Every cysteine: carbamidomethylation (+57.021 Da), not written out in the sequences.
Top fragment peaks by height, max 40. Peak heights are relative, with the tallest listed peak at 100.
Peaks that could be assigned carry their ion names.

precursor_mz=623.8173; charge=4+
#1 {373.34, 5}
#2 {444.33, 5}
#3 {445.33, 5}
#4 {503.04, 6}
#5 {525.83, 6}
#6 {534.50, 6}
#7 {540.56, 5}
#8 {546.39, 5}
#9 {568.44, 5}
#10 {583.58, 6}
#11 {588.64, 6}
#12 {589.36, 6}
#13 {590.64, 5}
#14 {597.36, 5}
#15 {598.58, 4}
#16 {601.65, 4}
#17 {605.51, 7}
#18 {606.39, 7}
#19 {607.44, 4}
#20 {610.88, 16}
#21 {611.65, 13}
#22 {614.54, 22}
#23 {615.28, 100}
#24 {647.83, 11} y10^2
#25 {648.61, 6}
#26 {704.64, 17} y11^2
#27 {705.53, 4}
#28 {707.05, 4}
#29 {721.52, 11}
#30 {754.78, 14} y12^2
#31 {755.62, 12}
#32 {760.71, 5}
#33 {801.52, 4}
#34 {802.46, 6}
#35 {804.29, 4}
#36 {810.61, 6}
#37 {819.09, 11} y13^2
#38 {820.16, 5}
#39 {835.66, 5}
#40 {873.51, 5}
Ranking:
1. QEKVELEQTLEKEQEYQVNK - 90%
Chemical formula: C107H174N28O40; Error: -1.7 ppm; Bonds covered: 4 of 19

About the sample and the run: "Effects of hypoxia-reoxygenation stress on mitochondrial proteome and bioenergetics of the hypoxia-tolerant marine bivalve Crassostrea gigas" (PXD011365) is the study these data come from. In terms of species, the sample is from Magallana gigas. The sample: material: gill mitochondria; extract: phosphoprotein-enriched mitochondrial proteins. Enzymatic digestion was performed using trypsin. Fragment m/z values are accurate only to about 0.5.